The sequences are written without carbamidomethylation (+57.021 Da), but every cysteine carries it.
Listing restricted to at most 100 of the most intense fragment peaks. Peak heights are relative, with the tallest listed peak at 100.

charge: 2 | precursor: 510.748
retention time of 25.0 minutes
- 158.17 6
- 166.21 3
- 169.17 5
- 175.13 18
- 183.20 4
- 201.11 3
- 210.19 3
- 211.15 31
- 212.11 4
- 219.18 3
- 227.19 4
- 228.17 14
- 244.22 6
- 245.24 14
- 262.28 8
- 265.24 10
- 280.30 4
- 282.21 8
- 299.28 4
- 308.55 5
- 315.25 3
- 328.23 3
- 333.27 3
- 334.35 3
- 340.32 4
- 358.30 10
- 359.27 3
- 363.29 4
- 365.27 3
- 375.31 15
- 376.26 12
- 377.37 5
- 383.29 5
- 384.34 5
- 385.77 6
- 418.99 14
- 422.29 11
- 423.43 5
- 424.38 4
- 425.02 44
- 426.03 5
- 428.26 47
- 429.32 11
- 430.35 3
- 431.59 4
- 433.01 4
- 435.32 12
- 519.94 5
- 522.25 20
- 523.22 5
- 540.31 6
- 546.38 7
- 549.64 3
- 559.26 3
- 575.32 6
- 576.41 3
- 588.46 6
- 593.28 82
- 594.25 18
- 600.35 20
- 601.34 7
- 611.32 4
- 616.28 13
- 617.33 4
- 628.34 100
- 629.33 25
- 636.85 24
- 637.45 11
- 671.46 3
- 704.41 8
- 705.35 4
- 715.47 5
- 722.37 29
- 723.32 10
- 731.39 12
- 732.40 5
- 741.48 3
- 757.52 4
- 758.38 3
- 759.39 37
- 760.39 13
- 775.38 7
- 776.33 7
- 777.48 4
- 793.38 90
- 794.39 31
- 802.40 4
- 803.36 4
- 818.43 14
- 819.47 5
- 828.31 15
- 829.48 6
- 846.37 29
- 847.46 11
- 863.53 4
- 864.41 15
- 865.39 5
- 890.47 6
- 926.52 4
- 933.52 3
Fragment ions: y1 = 175.13 | y4 = 522.25 | y5 = 593.28 | y6 = 722.37 | y7 = 793.38 | b2 = 228.17 | b3 = 299.28 | b4 = 428.26 | b6 = 628.34 | b7 = 759.39 | b8 = 846.37 | y1-NH3 = 158.17 | y2-NH3 = 245.24 | y3-H2O = 375.31 | y5-H2O = 575.32 | y7-H2O = 775.38 | y7-NH3 = 776.33 | b2-H2O = 210.19 | b2-NH3 = 211.15 | b3-NH3 = 282.21 | b6-NH3 = 611.32 | b8-H2O = 828.31 | a6 = 600.35 | a7 = 731.39 | a8 = 818.43 | b4 iso1 = 429.32 | y4 iso1 = 523.22 | y5 iso1 = 594.25 | b6 iso1 = 629.33 | y6 iso1 = 723.32 | b7 iso1 = 760.39 | y7-NH3 iso1 = 777.48 | y7 iso1 = 794.39 | b8-H2O iso1 = 829.48 | b8 iso1 = 847.46
Peptide: ARAEAEMSR
Confidence: 0.99
Modifications: none
Formula: C39H69N15O15S
Calculated mass: 1019.4818 Da
Share of listed intensity explained: 65%
Bonds covered: 7 of 8
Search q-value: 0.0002
Species: Bdellovibrio bacteriovorus
Measured neutral mass: 1019.481 Da

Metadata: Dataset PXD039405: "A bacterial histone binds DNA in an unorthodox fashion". Experimental condition: organism: Bdellovibrio bacteriovorus; material: cells; extract: sucrose gradient top fraction (soluble cytosolic proteins); method: LTQ Orbitrap Velos, CID, 120 min stepped gradient. For digestion, trypsin was used. Fragmentation was done with CID. Fragments were measured at unit resolution, so match them within 0.5 m/z.